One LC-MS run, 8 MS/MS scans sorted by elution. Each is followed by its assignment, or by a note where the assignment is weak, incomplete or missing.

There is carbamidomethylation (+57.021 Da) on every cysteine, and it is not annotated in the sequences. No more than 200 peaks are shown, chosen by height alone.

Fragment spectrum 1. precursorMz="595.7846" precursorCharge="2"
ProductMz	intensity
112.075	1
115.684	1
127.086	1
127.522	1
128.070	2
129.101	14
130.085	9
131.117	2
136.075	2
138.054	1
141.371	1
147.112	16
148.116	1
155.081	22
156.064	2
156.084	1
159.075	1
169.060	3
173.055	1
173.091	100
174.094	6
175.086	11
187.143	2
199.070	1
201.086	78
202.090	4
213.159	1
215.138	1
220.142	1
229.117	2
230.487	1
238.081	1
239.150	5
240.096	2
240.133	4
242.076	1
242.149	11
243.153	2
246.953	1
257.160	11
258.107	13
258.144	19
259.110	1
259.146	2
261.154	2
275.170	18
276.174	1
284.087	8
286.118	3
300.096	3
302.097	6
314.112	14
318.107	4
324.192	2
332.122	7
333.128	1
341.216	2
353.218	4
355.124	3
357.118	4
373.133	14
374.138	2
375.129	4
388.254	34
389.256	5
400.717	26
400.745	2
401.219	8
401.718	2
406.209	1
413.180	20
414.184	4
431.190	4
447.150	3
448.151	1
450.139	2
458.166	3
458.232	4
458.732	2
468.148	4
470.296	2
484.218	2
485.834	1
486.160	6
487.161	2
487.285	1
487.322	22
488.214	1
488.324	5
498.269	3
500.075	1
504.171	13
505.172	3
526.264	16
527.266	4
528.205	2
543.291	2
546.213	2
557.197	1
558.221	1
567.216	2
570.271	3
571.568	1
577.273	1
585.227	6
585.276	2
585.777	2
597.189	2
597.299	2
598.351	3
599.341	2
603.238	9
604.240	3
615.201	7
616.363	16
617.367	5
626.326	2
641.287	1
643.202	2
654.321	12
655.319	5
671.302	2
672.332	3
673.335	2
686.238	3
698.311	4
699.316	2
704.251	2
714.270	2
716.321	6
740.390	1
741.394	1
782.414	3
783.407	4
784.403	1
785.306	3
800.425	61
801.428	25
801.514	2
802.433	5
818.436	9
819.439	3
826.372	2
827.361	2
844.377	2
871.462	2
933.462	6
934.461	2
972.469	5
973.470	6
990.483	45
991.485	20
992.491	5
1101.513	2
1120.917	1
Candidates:
* AEGDW[+15.9949]EVLQK	0.90
Ions assigned: 129.101 y1-H2O, 130.085 y1-NH3, 147.112 y1, 148.116 y1 M+1, 173.055 int GD, 173.091 a2, 174.094 a2 M+1, 201.086 b2, 202.090 b2 M+1, 213.159 int VL, 229.117 int EV, 240.096 b3-H2O, 242.149 int LQ, 243.153 int LQ M+1, 257.160 y2-H2O, 258.107 b3, 258.144 y2-NH3, 259.110 b3 M+1, 259.146 y2-NH3 M+1, 275.170 y2, 276.174 y2 M+1, 284.087 int EGD-H2O, 302.097 int EGD, 314.112 int W[+15.9949]E-H2O, 318.107 int DW[+15.9949], 332.122 int W[+15.9949]E, 333.128 int W[+15.9949]E M+1, 341.216 int VLQ, 355.124 b4-H2O, 373.133 b4, 374.138 b4 M+1, 375.129 int GDW[+15.9949], 388.254 y3, 389.256 y3 M+1, 400.717 y6-H2O++, 401.219 y6-H2O++ M+1, 401.718 y6-H2O++ M+2, 413.180 int W[+15.9949]EV-H2O, 414.184 int W[+15.9949]EV-H2O M+1, 431.190 int W[+15.9949]EV, 447.150 int DW[+15.9949]E, 448.151 int DW[+15.9949]E M+1, 458.232 y7-H2O++, 458.732 y7-H2O++ M+1, 470.296 y4-NH3, 487.322 y4, 488.324 y4 M+1, 504.171 int EGDW[+15.9949], 505.172 int EGDW[+15.9949] M+1, 546.213 int DW[+15.9949]EV, 557.197 b5-H2O, 598.351 y5-H2O, 599.341 y5-NH3, 616.363 y5, 617.367 y5 M+1, 686.238 b6-H2O, 704.251 b6, 785.306 b7-H2O, 800.425 y6-H2O, 801.428 y6-H2O M+1, 802.433 y6-H2O M+2, 818.436 y6, 819.439 y6 M+1, 933.462 y7, 934.461 y7 M+1, 972.469 y8-H2O, 990.483 y8, 991.485 y8 M+1, 992.491 y8 M+2, 1101.513 y9-H2O

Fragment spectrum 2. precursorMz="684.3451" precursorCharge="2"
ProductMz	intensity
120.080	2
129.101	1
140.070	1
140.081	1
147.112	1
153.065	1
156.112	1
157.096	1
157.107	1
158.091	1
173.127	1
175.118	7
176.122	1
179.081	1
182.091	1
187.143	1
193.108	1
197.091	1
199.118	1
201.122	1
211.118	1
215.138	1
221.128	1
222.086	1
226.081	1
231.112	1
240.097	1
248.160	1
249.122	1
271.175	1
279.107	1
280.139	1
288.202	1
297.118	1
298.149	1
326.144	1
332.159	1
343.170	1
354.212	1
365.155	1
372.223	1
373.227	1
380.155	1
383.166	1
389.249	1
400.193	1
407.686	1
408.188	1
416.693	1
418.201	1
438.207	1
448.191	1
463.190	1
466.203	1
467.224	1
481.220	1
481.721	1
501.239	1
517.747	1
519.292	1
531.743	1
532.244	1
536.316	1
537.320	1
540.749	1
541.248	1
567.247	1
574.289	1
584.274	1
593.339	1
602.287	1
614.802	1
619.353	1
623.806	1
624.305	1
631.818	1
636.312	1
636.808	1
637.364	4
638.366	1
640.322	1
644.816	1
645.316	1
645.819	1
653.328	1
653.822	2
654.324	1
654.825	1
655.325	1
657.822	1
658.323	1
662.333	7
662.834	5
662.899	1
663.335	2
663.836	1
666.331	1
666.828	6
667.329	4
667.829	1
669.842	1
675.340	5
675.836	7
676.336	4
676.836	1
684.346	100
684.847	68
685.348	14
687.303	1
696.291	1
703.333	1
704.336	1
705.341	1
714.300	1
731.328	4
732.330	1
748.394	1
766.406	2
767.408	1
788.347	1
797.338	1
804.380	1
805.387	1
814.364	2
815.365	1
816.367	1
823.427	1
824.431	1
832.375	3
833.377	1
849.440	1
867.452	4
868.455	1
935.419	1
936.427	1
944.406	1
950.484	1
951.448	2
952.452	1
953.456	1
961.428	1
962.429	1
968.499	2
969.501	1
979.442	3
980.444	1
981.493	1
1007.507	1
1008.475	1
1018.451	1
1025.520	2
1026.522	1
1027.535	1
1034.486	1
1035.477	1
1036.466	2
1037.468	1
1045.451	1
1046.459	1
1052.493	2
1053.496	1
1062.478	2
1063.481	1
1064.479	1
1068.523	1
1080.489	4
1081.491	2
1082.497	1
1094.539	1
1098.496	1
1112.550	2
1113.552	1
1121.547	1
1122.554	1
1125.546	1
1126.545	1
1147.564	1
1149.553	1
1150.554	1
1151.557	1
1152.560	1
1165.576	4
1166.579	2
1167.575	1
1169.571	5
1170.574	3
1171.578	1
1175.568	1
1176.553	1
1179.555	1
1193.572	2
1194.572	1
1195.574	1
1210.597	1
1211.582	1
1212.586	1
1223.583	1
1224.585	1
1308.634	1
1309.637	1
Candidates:
* [+42.0106]-RGSGTTETFTIR	0.90
Ions assigned: 120.080 imm F, 157.107 y1-H2O, 158.091 y1-NH3, 175.118 y1, 176.122 y1 M+1, 187.143 int TI-CO, 199.118 b1, 215.138 int TI, 221.128 int TF-CO, 231.112 int TF-H2O, 249.122 int TF, 271.175 y2-NH3, 288.202 y2, 326.144 b3-NH3, 343.170 b3, 372.223 y3-NH3, 373.227 y3-NH3 M+1, 383.166 b4-NH3, 389.249 y3, 400.193 b4, 407.686 b8-H2O++, 408.188 b8-H2O++ M+1, 416.693 b8++, 481.220 b9-H2O++, 481.721 b9-H2O++ M+1, 501.239 b5, 519.292 y4-NH3, 531.743 b10-H2O++, 532.244 b10-H2O++ M+1, 536.316 y4, 537.320 y4 M+1, 540.749 b10++, 541.248 b10++ M+1, 574.289 a6, 584.274 b6-H2O, 602.287 b6, 619.353 y5-H2O, 637.364 y5, 638.366 y5 M+1, 675.340 precursor-H2O++, 675.836 precursor-NH3++, 676.336 precursor-NH3++ M+1, 676.836 precursor-NH3++ M+2, 684.346 precursor++, 684.847 precursor++ M+1, 685.348 precursor++ M+2, 703.333 a7, 704.336 a7 M+1, 705.341 a7 M+2, 714.300 b7-NH3, 731.328 b7, 732.330 b7 M+1, 748.394 y6-H2O, 766.406 y6, 767.408 y6 M+1, 804.380 a8, 805.387 a8 M+1, 814.364 b8-H2O, 815.365 b8-H2O M+1, 816.367 b8-H2O M+2, 832.375 b8, 833.377 b8 M+1, 849.440 y7-H2O, 867.452 y7, 868.455 y7 M+1, 950.484 y8-H2O, 951.448 a9, 952.452 a9 M+1, 953.456 a9 M+2, 961.428 b9-H2O, 962.429 b9-H2O M+1, 968.499 y8, 969.501 y8 M+1, 979.442 b9, 980.444 b9 M+1, 1007.507 y9-H2O, 1025.520 y9, 1026.522 y9 M+1, 1027.535 y9 M+2, 1052.493 a10, 1053.496 a10 M+1, 1062.478 b10-H2O, 1063.481 b10-H2O M+1, 1064.479 b10-H2O M+2, 1080.489 b10, 1081.491 b10 M+1, 1082.497 b10 M+2, 1094.539 y10-H2O, 1112.550 y10, 1113.552 y10 M+1, 1151.557 y11-H2O, 1152.560 y11-H2O M+1, 1165.576 a11, 1166.579 a11 M+1, 1167.575 a11 M+2, 1169.571 y11, 1170.574 y11 M+1, 1171.578 y11 M+2, 1175.568 b11-H2O, 1176.553 b11-NH3, 1193.572 b11, 1194.572 b11 M+1, 1195.574 b11 M+2

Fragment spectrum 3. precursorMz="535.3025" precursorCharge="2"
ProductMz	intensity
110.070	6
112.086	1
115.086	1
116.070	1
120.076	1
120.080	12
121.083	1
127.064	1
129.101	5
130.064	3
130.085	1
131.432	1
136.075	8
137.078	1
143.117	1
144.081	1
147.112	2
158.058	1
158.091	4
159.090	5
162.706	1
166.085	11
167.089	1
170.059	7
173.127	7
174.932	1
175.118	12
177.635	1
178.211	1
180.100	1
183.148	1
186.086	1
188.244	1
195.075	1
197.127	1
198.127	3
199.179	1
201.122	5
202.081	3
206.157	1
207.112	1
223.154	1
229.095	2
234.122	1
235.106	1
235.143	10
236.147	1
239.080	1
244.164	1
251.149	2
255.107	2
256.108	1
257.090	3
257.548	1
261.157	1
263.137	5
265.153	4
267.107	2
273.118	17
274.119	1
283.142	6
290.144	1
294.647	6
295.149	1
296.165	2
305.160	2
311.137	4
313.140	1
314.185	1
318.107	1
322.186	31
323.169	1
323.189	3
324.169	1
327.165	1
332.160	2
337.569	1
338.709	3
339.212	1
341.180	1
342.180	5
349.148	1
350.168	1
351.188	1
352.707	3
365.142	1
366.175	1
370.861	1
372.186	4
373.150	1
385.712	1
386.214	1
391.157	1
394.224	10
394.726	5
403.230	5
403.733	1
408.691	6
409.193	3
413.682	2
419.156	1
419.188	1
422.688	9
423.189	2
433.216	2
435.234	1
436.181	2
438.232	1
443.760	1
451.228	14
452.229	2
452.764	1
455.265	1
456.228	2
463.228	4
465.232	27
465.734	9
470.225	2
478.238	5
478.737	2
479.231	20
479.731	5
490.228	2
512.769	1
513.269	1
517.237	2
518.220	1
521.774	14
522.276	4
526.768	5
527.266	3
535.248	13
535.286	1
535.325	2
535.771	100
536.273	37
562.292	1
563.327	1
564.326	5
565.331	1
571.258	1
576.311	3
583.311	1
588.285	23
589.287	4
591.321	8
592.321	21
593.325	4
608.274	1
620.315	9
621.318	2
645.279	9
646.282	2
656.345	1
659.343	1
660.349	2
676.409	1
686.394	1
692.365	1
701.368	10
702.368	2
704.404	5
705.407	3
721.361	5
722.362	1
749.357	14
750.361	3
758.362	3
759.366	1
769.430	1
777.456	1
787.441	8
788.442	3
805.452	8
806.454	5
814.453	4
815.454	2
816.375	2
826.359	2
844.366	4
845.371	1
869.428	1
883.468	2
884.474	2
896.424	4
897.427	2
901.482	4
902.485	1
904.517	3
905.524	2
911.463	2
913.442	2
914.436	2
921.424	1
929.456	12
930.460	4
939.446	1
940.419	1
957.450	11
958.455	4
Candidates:
* KPDHLITVF	0.95
Ions assigned: 110.070 imm H, 120.080 imm F, 121.083 imm F M+1, 166.085 y1, 167.089 y1 M+1, 265.153 y2, 296.165 b5++, 323.169 b3-H2O, 341.180 b3, 352.707 b6++, 394.224 b7-H2O++, 394.726 b7-H2O++ M+1, 403.230 b7++, 403.733 b7++ M+1, 443.760 b8-H2O++, 452.764 b8++, 478.238 b4, 563.327 a5, 591.321 b5, 676.409 a6, 686.394 b6-H2O, 704.404 b6, 705.407 b6 M+1, 777.456 a7, 787.441 b7-H2O, 788.442 b7-H2O M+1, 805.452 b7, 806.454 b7 M+1, 904.517 b8, 905.524 b8 M+1

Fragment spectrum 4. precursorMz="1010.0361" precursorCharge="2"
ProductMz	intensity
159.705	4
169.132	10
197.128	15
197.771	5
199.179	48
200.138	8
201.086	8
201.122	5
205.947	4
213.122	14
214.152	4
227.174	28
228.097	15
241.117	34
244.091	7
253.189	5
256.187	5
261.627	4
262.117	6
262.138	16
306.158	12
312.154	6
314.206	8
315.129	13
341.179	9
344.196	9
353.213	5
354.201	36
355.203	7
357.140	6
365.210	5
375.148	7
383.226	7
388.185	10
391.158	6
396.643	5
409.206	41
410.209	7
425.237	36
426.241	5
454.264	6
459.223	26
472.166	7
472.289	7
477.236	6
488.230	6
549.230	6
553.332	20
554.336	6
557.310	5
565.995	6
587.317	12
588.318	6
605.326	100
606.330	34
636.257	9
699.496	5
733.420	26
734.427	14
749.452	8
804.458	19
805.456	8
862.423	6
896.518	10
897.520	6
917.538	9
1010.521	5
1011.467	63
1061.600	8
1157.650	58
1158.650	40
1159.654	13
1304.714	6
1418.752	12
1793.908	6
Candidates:
* LISSAENFPE[+14.0157]IAKPVFDK	0.90
Ions assigned: 169.132 int PV-CO, 197.128 int PV, 199.179 a2, 200.138 int AK, 201.086 int AE, 201.122 int IS, 213.122 int PE[+14.0157]-CO, 227.174 b2, 241.117 int PE[+14.0157], 244.091 int EN, 262.117 int NF, 262.138 y2, 314.206 b3, 315.129 int AEN, 344.196 int PVF, 354.201 int PE[+14.0157]I, 355.203 int PE[+14.0157]I M+1, 375.148 int SSAE, 383.226 b4-H2O, 388.185 int FPE[+14.0157], 391.158 int ENF, 409.206 y3, 410.209 y3 M+1, 425.237 int PE[+14.0157]IA, 426.241 int PE[+14.0157]IA M+1, 454.264 b5-H2O, 459.223 int PVFD, 472.289 int KPVF, 553.332 int PE[+14.0157]IAK, 554.336 int PE[+14.0157]IAK M+1, 587.317 y5-H2O, 588.318 y5-H2O M+1, 605.326 y5, 606.330 y5 M+1, 733.420 y6, 734.427 y6 M+1, 804.458 y7, 805.456 y7 M+1, 862.423 b8, 917.538 y8, 1157.650 y10, 1158.650 y10 M+1, 1159.654 y10 M+2, 1304.714 y11, 1418.752 y12

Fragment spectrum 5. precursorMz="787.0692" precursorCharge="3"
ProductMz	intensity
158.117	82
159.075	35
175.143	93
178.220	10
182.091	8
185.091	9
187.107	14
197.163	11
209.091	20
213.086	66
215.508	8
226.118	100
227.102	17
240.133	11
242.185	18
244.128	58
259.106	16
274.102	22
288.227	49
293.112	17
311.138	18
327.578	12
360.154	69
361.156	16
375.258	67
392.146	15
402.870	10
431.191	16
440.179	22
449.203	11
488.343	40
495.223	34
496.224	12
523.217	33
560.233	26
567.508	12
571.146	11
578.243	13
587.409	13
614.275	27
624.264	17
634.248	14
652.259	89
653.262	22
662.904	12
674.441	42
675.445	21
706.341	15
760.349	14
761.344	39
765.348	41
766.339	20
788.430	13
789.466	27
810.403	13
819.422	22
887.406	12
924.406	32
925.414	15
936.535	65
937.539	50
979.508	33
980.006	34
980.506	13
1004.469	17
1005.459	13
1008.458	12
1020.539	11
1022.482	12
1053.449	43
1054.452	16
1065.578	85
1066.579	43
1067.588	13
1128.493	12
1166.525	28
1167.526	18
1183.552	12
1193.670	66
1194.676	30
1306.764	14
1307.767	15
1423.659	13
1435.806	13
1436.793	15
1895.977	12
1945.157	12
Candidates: unassigned

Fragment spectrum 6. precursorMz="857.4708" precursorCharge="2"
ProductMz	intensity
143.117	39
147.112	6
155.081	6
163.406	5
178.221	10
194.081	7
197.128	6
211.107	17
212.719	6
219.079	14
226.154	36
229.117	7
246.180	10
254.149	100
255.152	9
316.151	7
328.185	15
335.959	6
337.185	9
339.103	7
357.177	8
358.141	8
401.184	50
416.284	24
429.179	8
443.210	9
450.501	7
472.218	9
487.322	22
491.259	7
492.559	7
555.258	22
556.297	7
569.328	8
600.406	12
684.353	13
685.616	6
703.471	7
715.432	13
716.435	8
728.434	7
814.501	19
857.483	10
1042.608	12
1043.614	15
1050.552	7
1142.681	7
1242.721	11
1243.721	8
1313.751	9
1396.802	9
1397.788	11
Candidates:
* [+26.0157]-VQM[+15.9949]ATVDIVDIAGLVK	0.90
Ions assigned: 147.112 y1, 219.079 int M[+15.9949]A, 226.154 a2, 229.117 int DI, 246.180 y2, 254.149 b2, 255.152 b2 M+1, 316.151 int TVD, 328.185 int VDI, 337.185 b3-CH4SO, 357.177 int DIAG, 401.184 b3, 416.284 y4, 443.210 int DIVD, 472.218 b4, 487.322 y5, 555.258 b5-H2O, 600.406 y6, 715.432 y7, 716.435 y7 M+1, 814.501 y8, 1042.608 y10, 1043.614 y10 M+1, 1242.721 y12, 1243.721 y12 M+1, 1313.751 y13, 1396.802 y14-CH4SO

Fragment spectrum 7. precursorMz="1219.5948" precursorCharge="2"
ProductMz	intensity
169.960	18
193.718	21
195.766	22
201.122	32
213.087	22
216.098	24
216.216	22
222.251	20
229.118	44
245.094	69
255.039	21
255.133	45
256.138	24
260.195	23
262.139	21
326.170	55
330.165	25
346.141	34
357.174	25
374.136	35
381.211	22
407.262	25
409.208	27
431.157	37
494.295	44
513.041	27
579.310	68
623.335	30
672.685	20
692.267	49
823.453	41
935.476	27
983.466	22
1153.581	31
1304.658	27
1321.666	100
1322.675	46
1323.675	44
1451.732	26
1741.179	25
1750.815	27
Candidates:
* DLTSQFFFENQSVASIESFIK picked at isotope +1	0.90
Ions assigned: 201.122 a2, 229.118 b2, 260.195 y2, 330.165 b3, 407.262 y3, 494.295 y4, 623.335 y5, 823.453 y7, 1451.732 y13

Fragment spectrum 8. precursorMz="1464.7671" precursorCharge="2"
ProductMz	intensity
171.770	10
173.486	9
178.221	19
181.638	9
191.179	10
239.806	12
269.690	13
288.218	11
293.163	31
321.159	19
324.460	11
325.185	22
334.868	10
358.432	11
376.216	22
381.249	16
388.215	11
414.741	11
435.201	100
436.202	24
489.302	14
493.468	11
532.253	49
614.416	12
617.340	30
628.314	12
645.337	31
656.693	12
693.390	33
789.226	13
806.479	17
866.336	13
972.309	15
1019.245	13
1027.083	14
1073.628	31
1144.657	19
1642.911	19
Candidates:
* [+26.0157]-FFNPIIGINEDPATGTAAGPLIGFLTQK	0.40
Ions assigned: 293.163 a2, 321.159 b2, 325.185 int NPI, 376.216 y3, 381.249 int PIIG, 435.201 b3, 436.202 b3 M+1, 489.302 y4, 532.253 b4, 617.340 a5, 628.314 b5-NH3, 645.337 b5, 693.390 y6, 806.479 y7, 1073.628 y10, 1144.657 y11, 1642.911 y17

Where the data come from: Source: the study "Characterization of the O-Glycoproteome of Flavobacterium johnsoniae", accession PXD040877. Source species: Flavobacterium johnsoniae UW101. Conditions of this sample: strain: UW101; material: soluble fraction; extract: SDS-PAGE gel bands, trypsin digest. The peptides result from digestion with trypsin. MS used: Orbitrap Fusion Lumos.